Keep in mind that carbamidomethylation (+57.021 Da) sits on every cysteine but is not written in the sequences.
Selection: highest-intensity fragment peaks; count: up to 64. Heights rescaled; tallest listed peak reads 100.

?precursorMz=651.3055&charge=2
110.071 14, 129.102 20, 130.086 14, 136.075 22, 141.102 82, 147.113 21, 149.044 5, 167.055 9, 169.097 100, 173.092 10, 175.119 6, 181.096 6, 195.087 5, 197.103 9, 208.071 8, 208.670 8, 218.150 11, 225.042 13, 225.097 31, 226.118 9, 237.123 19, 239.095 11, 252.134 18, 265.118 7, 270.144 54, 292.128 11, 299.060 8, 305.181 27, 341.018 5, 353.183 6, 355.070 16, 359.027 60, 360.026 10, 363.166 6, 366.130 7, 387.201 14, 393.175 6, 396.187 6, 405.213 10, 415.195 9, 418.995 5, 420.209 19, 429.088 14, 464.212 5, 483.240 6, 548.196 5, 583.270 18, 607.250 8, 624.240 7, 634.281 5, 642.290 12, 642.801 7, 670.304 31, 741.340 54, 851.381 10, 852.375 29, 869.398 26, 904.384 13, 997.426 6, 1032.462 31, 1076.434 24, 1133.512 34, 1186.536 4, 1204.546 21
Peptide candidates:
1) PATYQASYDSAK: 0.99
PTMs: none
Calculated mass: 1300.5935 Da
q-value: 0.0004
Neutral mass: 1300.596 Da
Residues whose order the peaks leave open: none
Peaks accounted for:
b2: 169.097
a2: 141.102
y7: 741.340
b3: 270.144
y10: 1133.512
y9: 1032.462
y6: 670.304
y8-NH3: 852.375
y3: 305.181
y8: 869.398
immonium Y: 136.075
y11: 1204.546
y1: 147.113
y1-H2O: 129.102
int(TY-CO): 237.123
y4: 420.209
b3-H2O: 252.134
y5: 583.270
y1-NH3: 130.086
y2: 218.150
int(YQ): 292.128
int(AT): 173.092
y8-H2O: 851.381
b4-H2O: 415.195
int(SYD): 366.130
int(TY): 265.118
b9: 997.426
int(TYQ): 393.175
int(YQA): 363.166
int(ATYQ): 464.212
y11-H2O: 1186.536

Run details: For digestion, trypsin was used. MS2 spectra: HCD, acquired on Q Exactive.